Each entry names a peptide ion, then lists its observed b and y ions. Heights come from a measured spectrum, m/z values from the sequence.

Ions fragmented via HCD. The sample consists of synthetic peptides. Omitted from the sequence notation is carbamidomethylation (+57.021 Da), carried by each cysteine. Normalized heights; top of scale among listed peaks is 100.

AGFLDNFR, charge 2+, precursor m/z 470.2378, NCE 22
129.066 <10.0> <b2>
175.119 <4.0> <y1>
276.134 <59.0> <b3>
322.187 <6.0> <y2>
332.674 <8.0> <y5^2>
389.218 <10.0> <b4>
406.208 <77.0> <y6^2>
434.719 <12.0> <y7^2>
436.230 <17.0> <y3>
504.245 <3.0> <b5>
551.257 <100.0> <y4>
664.341 <77.0> <y5>
811.410 <11.0> <y6>
868.431 <11.0> <y7>

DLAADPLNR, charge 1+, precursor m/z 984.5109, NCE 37
175.119 <15.0> <y1>
229.118 <6.0> <b2>
289.162 <3.0> <y2>
300.155 <5.0> <b3>
371.193 <1.0> <b4>
402.246 <1.0> <y3>
486.219 <1.0> <b5>
499.299 <100.0> <y4>
869.484 <4.0> <y8>

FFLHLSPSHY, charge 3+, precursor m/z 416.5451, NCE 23
182.081 <5.0> <y1>
252.116 <4.0> <y4^2>
273.147 <3.0> <b4^2>
295.144 <7.0> <b2>
295.632 <1.0> <y5^2>
319.140 <5.0> <y2>
329.689 <2.0> <b5^2>
352.174 <1.0> <y6^2>
373.205 <5.0> <b6^2>
406.172 <1.0> <y3>
420.704 <30.0> <y7^2>
477.246 <72.0> <y8^2>
503.225 <22.0> <y4>
533.777 <2.0> <b9^2>
545.287 <8.0> <b4>
550.780 <100.0> <y9^2>
590.257 <19.0> <y5>
658.371 <1.0> <b5>
703.341 <17.0> <y6>
745.403 <2.0> <b6>
840.400 <2.0> <y7>
929.488 <1.0> <b8>

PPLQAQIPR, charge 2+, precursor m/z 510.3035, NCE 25
175.119 <3.0> <y1>
195.113 <4.0> <b2>
272.172 <11.0> <y2>
308.197 <7.0> <b3>
356.709 <1.0> <y6^2>
385.256 <4.0> <y3>
413.251 <4.0> <y7^2>
436.255 <6.0> <b4>
461.777 <100.0> <y8^2>
507.293 <3.0> <b5>
513.314 <8.0> <y4>
584.352 <18.0> <y5>
635.351 <4.0> <b6>
712.410 <24.0> <y6>
748.435 <10.0> <b7>
825.494 <17.0> <y7>
845.488 <1.0> <b8>
922.547 <29.0> <y8>

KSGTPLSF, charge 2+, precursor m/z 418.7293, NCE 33
166.086 <100.0> <y1>
216.134 <3.0> <b2>
236.132 <1.0> <b5^2>
253.118 <53.0> <y2>
273.156 <2.0> <b3>
374.203 <29.0> <b4>
463.255 <3.0> <y4>
471.256 <13.0> <b5>
584.340 <23.0> <b6>
671.372 <10.0> <b7>

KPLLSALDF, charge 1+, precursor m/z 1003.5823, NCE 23
339.239 <7.0> <b3>
452.323 <26.0> <b4>
539.355 <18.0> <b5>
552.266 <2.0> <y5>
610.392 <33.0> <b6>
665.350 <6.0> <y6>
723.476 <86.0> <b7>
778.435 <14.0> <y7>
838.503 <100.0> <b8>
875.487 <20.0> <y8>

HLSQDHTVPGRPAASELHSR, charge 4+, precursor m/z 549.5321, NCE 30
175.119 <4.0> <y1>
251.150 <16.0> <b2>
338.182 <1.0> <b3>
359.667 <20.0> <b6^2>
410.191 <23.0> <b7^2>
426.562 <2.0> <y12^3>
459.725 <7.0> <b8^2>
512.294 <2.0> <y4>
538.953 <4.0> <y15^3>
561.945 <1.0> <b16^3>
581.268 <11.0> <b5>
639.339 <100.0> <y12^2>
648.993 <21.0> <y18^3>
686.687 <19.0> <y19^3>
688.873 <30.0> <y13^2>
718.327 <3.0> <b6>
739.397 <36.0> <y14^2>
799.406 <1.0> <y7>
865.440 <2.0> <y16^2>
967.496 <4.0> <y9>

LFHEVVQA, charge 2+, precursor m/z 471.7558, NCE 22
218.114 <30.0> <y2>
261.160 <2.0> <b2>
313.668 <4.0> <b5^2>
317.182 <5.0> <y3>
363.203 <18.0> <b6^2>
398.219 <5.0> <b3>
427.232 <63.0> <b7^2>
527.261 <9.0> <b4>
626.330 <57.0> <b5>
682.352 <2.0> <y6>
725.398 <100.0> <b6>
853.457 <17.0> <b7>

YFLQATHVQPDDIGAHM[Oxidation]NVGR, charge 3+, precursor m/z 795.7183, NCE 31
175.119 <23.7> <y1>
232.140 <15.8> <y2>
311.139 <100.0> <b2>
331.209 <3.9> <y3>
365.177 <29.0> <y6^2>
400.695 <7.9> <y7^2>
424.223 <18.4> <b3>
429.206 <19.7> <y8^2>
445.252 <15.8> <y4>
485.748 <40.8> <y9^2>
543.261 <14.5> <y10^2>
552.282 <5.3> <b4>
592.287 <19.7> <y5>
593.306 <5.3> <b10^2>
623.319 <5.3> <b5>
649.301 <40.8> <y12^2>
708.333 <9.2> <b12^2>
729.346 <22.4> <y6>
762.865 <5.3> <y14^2>
800.383 <15.8> <y7>
831.394 <26.3> <y15^2>
857.405 <34.2> <y8>
861.425 <15.8> <b7>
881.918 <17.1> <y16^2>
897.434 <5.3> <b16^2>
917.437 <25.0> <y17^2>
960.494 <14.5> <b8>
970.489 <11.8> <y9>
970.952 <6.6> <b17^2>
981.466 <11.8> <y18^2>
1038.008 <22.4> <y19^2>
1085.516 <7.9> <y10>
1088.552 <38.2> <b9>
1111.542 <5.3> <y20^2>
1297.595 <48.7> <y12>
1415.659 <15.8> <b12>
1425.654 <6.6> <y13>
1656.802 <7.9> <b15>